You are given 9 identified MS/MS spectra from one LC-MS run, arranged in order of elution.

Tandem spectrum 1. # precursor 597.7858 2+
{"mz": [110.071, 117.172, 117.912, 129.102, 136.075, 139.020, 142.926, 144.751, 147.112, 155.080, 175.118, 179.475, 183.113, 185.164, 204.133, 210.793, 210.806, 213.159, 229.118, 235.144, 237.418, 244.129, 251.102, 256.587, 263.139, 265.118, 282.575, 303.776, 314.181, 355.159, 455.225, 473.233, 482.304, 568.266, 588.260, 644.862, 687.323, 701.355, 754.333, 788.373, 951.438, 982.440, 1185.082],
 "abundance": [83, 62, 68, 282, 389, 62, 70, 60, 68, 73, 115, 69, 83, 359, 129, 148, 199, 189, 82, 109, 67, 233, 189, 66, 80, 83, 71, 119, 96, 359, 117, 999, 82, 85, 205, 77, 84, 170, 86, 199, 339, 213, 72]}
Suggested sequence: SGVYTVDPGDGK, 0.99
Peak annotations: y1-H2O 129.102, Imm-Y 136.075, y1 147.112, int. PG 155.080, y2 204.133, int. VY-CO 235.144, b3 244.129, int. VY 263.139, int. YT 265.118, y5-H2O 455.225, y5 473.233, y6 588.260, y7 687.323, y8 788.373, y9 951.438

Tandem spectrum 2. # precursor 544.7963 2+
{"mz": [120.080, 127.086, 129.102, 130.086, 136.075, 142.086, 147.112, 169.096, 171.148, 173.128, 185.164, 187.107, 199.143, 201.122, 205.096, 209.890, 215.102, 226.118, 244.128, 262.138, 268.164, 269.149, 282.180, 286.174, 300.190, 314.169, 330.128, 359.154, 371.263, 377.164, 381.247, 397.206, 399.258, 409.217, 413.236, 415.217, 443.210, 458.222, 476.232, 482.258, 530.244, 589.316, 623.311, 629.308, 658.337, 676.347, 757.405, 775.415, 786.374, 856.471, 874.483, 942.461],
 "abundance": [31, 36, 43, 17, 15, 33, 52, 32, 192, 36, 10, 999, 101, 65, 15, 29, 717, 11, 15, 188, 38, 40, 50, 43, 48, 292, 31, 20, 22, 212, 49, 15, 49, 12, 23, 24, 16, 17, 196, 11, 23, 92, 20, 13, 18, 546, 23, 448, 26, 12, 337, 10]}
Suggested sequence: DVVVSIVDDK, 0.99
Peak annotations: y1-H2O 129.102, y1-NH3 130.086, y1 147.112, int. VV-CO 171.148, int. SI-CO 173.128, a2 187.107, int. VV 199.143, int. SI 201.122, b2 215.102, y2-H2O 244.128, y2 262.138, int. VSI-H2O 282.180, a3 286.174, int. VSI 300.190, b3 314.169, int. VDD 330.128, y3-H2O 359.154, y3 377.164, int. VVSI 399.258, b4 413.236, int. SIVD 415.217, int. IVDD 443.210, y4-H2O 458.222, y4 476.232, b5-H2O 482.258, y5 589.316, y6-H2O 658.337, y6 676.347, y7-H2O 757.405, y7 775.415, y8-H2O 856.471, y8 874.483

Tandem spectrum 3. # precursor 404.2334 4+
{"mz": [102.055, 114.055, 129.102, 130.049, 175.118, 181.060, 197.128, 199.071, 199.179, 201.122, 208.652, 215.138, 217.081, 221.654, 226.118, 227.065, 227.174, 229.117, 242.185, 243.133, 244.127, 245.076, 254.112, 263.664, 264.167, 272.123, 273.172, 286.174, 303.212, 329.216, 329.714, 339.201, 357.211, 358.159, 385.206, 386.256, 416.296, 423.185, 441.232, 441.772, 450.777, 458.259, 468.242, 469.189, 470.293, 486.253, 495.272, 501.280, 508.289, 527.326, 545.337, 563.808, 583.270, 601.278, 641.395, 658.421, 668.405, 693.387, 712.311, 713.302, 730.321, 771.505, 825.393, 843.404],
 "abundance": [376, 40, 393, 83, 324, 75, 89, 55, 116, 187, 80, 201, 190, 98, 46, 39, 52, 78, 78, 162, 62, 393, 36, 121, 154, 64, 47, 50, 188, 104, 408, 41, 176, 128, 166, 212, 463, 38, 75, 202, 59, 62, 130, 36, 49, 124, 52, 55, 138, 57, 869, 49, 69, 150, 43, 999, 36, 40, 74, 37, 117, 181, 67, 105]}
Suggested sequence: IQKSAGEEIIGVLEK, 0.90
Peak annotations: Imm-E 102.055, y1-H2O 129.102, y5-H2O++ 264.167, y5++ 273.172, y6++ 329.714, y7++ 386.256, y8-H2O++ 441.772, y8++ 450.777, y13+++ 458.259, y4-H2O 470.293, y5-H2O 527.326, y5 545.337, b11++ 563.808, y6-NH3 641.395, y6 658.421, y7 771.505

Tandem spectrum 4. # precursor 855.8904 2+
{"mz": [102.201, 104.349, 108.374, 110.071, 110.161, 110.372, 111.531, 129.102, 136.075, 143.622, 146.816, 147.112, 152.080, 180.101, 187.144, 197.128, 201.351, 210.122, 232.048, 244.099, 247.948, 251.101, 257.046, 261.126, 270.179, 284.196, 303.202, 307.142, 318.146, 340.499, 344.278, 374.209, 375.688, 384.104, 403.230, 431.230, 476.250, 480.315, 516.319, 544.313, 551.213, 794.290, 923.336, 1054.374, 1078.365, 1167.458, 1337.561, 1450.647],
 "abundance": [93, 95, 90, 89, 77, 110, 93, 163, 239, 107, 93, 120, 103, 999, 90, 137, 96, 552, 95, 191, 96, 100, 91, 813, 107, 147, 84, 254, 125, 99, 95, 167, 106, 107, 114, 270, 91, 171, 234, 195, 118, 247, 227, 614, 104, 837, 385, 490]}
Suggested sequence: LM[+15.9949]LGILMENEEDC[+57.0215]K, 0.99
Peak annotations: y1-H2O 129.102, y1 147.112, b2-CH4SO 197.128, b2 261.126, int. LGI 284.196, y2 307.142, int. M[+15.9949]LG 318.146, b3 374.209, b4 431.230, b5-CH4SO 480.315, a5 516.319, b5 544.313, y4 551.213, y6 794.290, y7 923.336, y8 1054.374, y9 1167.458, y11 1337.561, y12 1450.647

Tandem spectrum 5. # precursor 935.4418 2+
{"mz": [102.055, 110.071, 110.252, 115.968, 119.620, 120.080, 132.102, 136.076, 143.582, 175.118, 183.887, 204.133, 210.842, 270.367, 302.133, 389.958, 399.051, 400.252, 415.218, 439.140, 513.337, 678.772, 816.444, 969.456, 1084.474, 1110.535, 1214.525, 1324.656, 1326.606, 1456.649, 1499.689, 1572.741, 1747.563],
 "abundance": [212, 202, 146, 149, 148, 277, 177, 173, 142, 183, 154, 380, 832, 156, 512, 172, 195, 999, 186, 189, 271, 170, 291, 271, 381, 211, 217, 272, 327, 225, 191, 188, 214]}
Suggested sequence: EDETATLM[+15.9949]FSSELPVGK, 0.90
Peak annotations: a1 102.055, Imm-F 120.080, y2 204.133, int. ETA 302.133, y4 400.252, y5 513.337, y8 816.444, y10 1110.535, y12 1324.656

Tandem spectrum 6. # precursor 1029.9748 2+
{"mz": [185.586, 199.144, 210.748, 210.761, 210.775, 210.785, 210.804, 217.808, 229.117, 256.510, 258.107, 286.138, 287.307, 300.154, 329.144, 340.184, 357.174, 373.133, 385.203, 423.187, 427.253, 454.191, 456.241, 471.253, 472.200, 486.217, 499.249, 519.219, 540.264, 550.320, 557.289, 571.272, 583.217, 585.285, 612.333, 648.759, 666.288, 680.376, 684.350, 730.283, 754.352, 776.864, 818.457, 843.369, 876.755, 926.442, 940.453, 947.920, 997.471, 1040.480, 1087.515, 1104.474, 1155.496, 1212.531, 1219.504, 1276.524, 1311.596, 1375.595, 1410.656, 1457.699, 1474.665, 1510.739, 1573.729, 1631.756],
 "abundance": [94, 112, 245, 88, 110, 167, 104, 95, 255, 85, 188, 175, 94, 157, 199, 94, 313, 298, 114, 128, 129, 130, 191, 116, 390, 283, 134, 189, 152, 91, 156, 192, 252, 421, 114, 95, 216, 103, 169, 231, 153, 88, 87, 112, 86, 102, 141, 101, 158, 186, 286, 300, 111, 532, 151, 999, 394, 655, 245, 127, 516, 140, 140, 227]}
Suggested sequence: LDAGEVVVGDGGFLFC[+57.0215]M[+15.9949]EK, 0.99
Peak annotations: b2 229.117, int. AGE 258.107, int. GEV 286.138, b3 300.154, int. VGDG 329.144, b4 357.174, int. DAGE 373.133, int. GEVV 385.203, y3 423.187, int. EVVV 427.253, b5 486.217, y4-CH4SO 519.219, a6 557.289, y4 583.217, b6 585.285, y5-CH4SO 666.288, b7 684.350, y5 730.283, y6 843.369, y7-CH4SO 926.442, y9-CH4SO 1040.480, y9 1104.474, y11-CH4SO 1212.531, y10 1219.504, y11 1276.524, y12-CH4SO 1311.596, y12 1375.595, y13-CH4SO 1410.656, y13 1474.665, y14 1573.729

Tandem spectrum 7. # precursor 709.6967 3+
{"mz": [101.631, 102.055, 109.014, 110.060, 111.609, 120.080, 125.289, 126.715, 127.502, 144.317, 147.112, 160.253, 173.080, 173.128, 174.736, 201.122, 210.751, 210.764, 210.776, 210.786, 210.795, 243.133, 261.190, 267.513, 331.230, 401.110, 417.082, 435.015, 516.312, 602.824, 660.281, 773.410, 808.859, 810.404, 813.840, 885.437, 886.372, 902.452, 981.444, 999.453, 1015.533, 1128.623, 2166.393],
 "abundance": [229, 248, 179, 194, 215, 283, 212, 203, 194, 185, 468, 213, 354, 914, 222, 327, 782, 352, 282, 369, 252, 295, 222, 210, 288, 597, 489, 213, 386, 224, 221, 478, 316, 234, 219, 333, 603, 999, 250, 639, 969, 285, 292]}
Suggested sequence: SLDDPETAGLILEEQANALK, 0.90
Peak annotations: Imm-E 102.055, y1 147.112, a2 173.128, b2 201.122, int. LE 243.133, y3 331.230, y5 516.312, y7 773.410, y8-NH3 885.437, b9 886.372, y8 902.452, b10-H2O 981.444, b10 999.453, y9 1015.533, y10 1128.623

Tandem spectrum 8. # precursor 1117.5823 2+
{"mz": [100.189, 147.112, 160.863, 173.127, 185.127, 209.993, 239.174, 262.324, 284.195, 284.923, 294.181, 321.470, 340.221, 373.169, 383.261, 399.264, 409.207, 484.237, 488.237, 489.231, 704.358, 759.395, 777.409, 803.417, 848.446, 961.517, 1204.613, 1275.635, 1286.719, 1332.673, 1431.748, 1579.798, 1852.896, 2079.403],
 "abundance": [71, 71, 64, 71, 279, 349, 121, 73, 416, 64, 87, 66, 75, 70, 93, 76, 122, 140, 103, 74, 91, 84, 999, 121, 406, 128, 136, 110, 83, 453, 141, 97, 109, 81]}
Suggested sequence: IAVVTGDFVGANELAPASIDFK, 0.90
Peak annotations: y1 147.112, b2 185.127, b3 284.195, y2 294.181, int. VTGD 373.169, b4 383.261, y3 409.207, int. PASID 484.237, y7-H2O 759.395, y7 777.409, b8 803.417, y8 848.446, y9 961.517, y11 1204.613, y12 1275.635, y13 1332.673, y14 1431.748

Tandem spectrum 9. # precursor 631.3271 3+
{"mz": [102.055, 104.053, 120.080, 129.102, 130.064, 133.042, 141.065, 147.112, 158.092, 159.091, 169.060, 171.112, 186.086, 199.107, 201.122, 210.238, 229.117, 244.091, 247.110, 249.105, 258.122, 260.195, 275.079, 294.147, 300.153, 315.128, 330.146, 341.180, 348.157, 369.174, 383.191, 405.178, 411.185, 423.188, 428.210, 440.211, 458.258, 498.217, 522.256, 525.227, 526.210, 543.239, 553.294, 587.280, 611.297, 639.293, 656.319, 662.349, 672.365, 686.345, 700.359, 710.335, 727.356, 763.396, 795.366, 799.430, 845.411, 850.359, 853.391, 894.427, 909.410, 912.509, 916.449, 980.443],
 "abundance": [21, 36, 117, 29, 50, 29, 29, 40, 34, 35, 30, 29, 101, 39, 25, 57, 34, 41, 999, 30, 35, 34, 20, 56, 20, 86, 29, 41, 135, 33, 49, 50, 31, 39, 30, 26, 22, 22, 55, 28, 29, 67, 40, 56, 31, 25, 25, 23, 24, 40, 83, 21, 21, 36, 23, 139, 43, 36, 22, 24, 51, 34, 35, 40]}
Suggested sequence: LPDGVAFVIANC[+57.0215]LVEM[+15.9949]K, 0.99
Peak annotations: Imm-E 102.055, Imm-M 104.053, Imm-F 120.080, y1-H2O 129.102, Imm-C(cam) 133.042, y1 147.112, y2 294.147, int. PDGV 369.174, b4 383.191, y3-H2O 405.178, y3 423.188, int. PDGVA 440.211, y4-CH4SO 458.258, y4 522.256, b6 553.294, int. PDGVAF 587.280, a7 672.365, b7 700.359, y6 795.366, b8 799.430, y7-CH4SO 845.411, y7 909.410, b9 912.509, y8-CH4SO 916.449, y8 980.443

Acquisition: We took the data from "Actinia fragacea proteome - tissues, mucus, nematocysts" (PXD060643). The sample is from Actinia fragacea. The sample: extract: SDT buffer protein extract, trypsin digest. Proteins were proteolysed with trypsin. MS instrument: Q Exactive HF.